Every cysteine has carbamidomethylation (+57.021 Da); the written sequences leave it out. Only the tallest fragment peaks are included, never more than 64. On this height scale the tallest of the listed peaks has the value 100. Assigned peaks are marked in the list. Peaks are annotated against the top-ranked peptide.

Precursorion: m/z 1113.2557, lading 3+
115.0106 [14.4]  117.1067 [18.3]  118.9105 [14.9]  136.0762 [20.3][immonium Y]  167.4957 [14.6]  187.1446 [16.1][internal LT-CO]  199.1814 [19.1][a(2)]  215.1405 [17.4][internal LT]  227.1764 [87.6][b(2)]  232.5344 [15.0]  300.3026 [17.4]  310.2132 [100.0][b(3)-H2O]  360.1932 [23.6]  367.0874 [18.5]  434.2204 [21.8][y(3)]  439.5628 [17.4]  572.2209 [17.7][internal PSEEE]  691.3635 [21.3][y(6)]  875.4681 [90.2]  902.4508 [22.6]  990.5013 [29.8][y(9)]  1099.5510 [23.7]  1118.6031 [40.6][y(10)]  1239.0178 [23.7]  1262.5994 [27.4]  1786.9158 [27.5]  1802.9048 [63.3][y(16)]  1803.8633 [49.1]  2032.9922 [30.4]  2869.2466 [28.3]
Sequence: ILTIYTLLQQNAYPSEEEIKDALSGIVCR
Certainty: high, 90%
Close rivals: nothing close
Modified residues: only the fixed ones; Elemental formula: C148H241N37O48S; Explained intensity: 49%; Precursor neutral mass: 3336.745 Da; Residues whose order the peaks leave open: T3-Y13, P14-I19, D21-L23, S24-I26, V27-R29

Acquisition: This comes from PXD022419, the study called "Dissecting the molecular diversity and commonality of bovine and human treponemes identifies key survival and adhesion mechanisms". Experimental condition: material: cell pellet. Digestion of the proteins employed trypsin. Data were collected on Q Exactive.